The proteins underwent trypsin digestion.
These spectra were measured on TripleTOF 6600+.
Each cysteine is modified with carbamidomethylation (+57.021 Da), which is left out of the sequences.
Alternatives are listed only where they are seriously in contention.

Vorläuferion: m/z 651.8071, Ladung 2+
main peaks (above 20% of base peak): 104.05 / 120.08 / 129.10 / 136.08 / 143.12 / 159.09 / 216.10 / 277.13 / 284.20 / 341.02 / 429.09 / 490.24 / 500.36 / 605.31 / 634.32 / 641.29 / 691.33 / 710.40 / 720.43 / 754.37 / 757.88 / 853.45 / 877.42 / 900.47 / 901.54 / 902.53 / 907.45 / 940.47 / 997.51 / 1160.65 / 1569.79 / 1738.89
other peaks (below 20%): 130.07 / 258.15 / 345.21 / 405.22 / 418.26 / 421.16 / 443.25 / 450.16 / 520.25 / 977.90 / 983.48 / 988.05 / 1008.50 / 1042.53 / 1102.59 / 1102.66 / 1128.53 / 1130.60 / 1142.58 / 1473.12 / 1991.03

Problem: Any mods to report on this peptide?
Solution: The answer is no.

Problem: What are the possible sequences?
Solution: SSMGSVIAEMYK, 0.99

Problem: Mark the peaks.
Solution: y5 641.29 | y6 754.37 | y7 853.45 | y8 940.47 | y9 997.51 | y10 1128.53 | b5 450.16 | y1-18 129.10 | imm. M 104.05 | imm. Y 136.08